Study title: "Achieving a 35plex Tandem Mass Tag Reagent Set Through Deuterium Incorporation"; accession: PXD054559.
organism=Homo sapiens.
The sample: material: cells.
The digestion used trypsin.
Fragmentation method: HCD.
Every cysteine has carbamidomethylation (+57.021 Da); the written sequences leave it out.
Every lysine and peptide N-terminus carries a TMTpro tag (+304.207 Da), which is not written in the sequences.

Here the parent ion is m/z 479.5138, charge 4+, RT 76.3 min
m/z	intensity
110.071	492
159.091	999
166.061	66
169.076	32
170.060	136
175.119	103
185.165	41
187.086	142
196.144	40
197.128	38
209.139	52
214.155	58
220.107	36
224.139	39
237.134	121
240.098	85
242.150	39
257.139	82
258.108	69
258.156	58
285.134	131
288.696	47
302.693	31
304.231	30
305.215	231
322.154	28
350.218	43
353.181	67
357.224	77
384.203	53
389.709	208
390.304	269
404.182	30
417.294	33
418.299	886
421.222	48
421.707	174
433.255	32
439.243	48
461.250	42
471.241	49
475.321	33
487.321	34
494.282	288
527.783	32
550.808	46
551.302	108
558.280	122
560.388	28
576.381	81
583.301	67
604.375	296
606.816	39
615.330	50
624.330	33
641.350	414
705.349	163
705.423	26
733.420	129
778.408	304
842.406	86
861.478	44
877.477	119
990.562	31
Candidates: {"LWEQLVHFHVM[Oxidation]R": "secure"}
Formula: C83[13C]7H136N22[15N]2O20S | Precursor error: +0.1 ppm | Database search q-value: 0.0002 | Species: Homo sapiens | Measured neutral mass: 1914.026 Da | Order not shown by the fragments: none
Assigned peaks: 110.071 immonium H, 159.091 immonium W, 175.119 y1, 209.139 internal VH-28, 214.155 internal QL-28, 237.134 internal VH, 240.098 internal EQ-18, 242.150 internal QL, 257.139 internal HF-28, 258.108 internal EQ, 258.156 y2-64, 285.134 internal HF, 305.215 intact tag, 322.154 y2, 350.218 internal LVH, 353.181 y5^2, 357.224 y3-64, 384.203 internal VHF, 389.709 y6-64^2, 390.304 a1, 418.299 b1, 421.222 y3, 421.707 y6^2, 439.243 y7-64^2, 471.241 y7^2, 494.282 y4-64, 527.783 y8^2, 558.280 y4, 576.381 a2, 583.301 y9-17^2, 604.375 b2, 641.350 y5-64, 705.349 y5, 705.423 a3, 733.420 b3, 778.408 y6-64, 842.406 y6, 861.478 b4, 877.477 y7-64, 990.562 y8-64